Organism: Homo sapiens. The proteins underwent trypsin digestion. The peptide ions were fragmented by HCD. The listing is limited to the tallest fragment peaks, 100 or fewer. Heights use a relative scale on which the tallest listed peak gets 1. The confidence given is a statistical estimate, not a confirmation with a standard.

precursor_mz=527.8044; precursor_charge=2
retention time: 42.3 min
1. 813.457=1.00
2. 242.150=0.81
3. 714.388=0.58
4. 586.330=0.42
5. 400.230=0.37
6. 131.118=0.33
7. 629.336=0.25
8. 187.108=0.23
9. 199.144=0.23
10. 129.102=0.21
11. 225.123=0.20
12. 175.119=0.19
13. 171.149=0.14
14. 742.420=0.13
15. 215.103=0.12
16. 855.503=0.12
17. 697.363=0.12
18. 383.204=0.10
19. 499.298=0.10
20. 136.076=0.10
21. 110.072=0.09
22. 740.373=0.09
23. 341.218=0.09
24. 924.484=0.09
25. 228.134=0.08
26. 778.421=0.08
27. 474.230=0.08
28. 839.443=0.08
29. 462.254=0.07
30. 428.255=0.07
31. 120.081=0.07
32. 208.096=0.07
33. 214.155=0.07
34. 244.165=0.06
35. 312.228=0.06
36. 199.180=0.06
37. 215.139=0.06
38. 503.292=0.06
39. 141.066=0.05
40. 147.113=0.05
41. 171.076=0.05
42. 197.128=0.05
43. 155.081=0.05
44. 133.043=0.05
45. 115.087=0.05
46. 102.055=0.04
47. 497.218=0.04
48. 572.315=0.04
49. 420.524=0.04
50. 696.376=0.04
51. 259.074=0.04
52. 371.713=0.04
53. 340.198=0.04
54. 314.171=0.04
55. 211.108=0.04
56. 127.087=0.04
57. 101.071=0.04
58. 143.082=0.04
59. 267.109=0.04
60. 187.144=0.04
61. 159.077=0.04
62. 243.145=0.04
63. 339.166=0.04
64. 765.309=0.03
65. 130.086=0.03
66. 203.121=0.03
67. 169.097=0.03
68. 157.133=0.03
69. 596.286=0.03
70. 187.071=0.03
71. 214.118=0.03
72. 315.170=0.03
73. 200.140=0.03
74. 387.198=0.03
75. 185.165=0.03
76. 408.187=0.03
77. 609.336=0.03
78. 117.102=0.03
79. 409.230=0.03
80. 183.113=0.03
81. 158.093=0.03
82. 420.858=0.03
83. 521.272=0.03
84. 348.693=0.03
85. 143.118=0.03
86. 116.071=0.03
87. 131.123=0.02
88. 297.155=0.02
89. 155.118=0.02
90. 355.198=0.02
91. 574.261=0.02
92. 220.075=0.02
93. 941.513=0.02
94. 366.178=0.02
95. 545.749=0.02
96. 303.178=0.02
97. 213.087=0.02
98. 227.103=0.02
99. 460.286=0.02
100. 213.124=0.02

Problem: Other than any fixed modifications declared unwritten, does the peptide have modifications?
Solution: No, there is none to report.

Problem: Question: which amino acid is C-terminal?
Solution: Arginine, i.e. R.

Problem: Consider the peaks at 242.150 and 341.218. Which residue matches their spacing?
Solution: The peaks are 99.068 apart, matching valine (V) with residue mass 99.068.

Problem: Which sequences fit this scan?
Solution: LQVQSVPAGR (99%)

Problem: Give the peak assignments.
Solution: [(813.457, "y8"), (242.150, "b2"), (714.388, "y7"), (586.330, "y6"), (400.230, "y4"), (187.108, "internal SV"), (225.123, "b2-NH3"), (175.119, "y1"), (697.363, "y7-NH3"), (383.204, "y4-NH3"), (499.298, "y5"), (341.218, "b3"), (924.484, "y9-NH3"), (228.134, "internal QV"), (462.254, "y9-H2O^2"), (214.155, "a2"), (197.128, "internal VP"), (696.376, "y7-H2O"), (101.071, "imm. Q"), (169.097, "internal PA"), (200.140, "internal QV-CO"), (158.093, "y1-NH3"), (348.693, "y7-H2O^2"), (355.198, "internal SVPA"), (941.513, "y9"), (303.178, "y3")]

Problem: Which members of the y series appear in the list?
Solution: y1, y3, y4, y5, y6, y7, y8 and y9.